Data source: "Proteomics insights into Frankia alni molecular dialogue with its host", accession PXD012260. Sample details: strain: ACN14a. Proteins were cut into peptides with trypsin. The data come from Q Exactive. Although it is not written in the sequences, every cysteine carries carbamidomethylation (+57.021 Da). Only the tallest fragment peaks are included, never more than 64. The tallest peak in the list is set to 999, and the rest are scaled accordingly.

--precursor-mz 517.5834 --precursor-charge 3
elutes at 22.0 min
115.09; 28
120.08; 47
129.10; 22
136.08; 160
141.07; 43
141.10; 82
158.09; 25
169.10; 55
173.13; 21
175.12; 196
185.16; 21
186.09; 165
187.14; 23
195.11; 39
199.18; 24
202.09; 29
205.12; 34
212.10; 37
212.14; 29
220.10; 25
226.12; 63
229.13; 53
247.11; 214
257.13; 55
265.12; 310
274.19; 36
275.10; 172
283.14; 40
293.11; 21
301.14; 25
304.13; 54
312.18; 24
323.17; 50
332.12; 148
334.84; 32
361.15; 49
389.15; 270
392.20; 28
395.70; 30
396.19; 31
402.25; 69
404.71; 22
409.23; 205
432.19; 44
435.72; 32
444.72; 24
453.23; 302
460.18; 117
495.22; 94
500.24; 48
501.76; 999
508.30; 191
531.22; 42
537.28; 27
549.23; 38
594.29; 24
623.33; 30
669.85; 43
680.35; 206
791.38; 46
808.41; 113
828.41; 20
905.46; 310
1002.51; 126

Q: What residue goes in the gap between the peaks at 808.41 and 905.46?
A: Gap of 97.05 observed, consistent with residue mass 97.05 for proline (P).

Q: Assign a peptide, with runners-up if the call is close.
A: {"EYGGAAPPQGDVPHR": "99%"}

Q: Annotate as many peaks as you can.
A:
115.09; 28 [none]
120.08; 47 [none]
129.10; 22 [none]
136.08; 160 [imm(Y)]
141.07; 43 [none]
141.10; 82 [internal AP-CO]
158.09; 25 [y1-NH3]
169.10; 55 [internal AP]
173.13; 21 [none]
175.12; 196 [y1]
185.16; 21 [none]
186.09; 165 [internal QG]
187.14; 23 [none]
195.11; 39 [internal PP]
199.18; 24 [none]
202.09; 29 [none]
205.12; 34 [y3²⁺]
212.10; 37 [none]
212.14; 29 [none]
220.10; 25 [none]
226.12; 63 [internal PQ]
229.13; 53 [none]
247.11; 214 [none]
257.13; 55 [internal GGAA]
265.12; 310 [a2]
274.19; 36 [none]
275.10; 172 [b2-H2O]
283.14; 40 [internal PQG]
293.11; 21 [b2]
301.14; 25 [none]
304.13; 54 [none]
312.18; 24 [y2]
323.17; 50 [internal PPQ]
332.12; 148 [b3-H2O]
334.84; 32 [none]
361.15; 49 [none]
389.15; 270 [b4-H2O]
392.20; 28 [none]
395.70; 30 [y7-H2O²⁺]
396.19; 31 [y7-NH3²⁺]
402.25; 69 [none]
404.71; 22 [y7²⁺]
409.23; 205 [y3]
432.19; 44 [none]
435.72; 32 [none]
444.72; 24 [y8-NH3²⁺]
453.23; 302 [y8²⁺]
460.18; 117 [b5-H2O]
495.22; 94 [internal PPQGD]
500.24; 48 [none]
501.76; 999 [y9²⁺]
508.30; 191 [y4]
531.22; 42 [b6-H2O]
537.28; 27 [y10²⁺]
549.23; 38 [b6]
594.29; 24 [internal PPQGDV]
623.33; 30 [y5]
669.85; 43 [none]
680.35; 206 [y6]
791.38; 46 [y7-NH3]
808.41; 113 [y7]
828.41; 20 [none]
905.46; 310 [y8]
1002.51; 126 [y9]

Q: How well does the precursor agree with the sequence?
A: The expected m/z is 517.5831, making the error +0.7 ppm.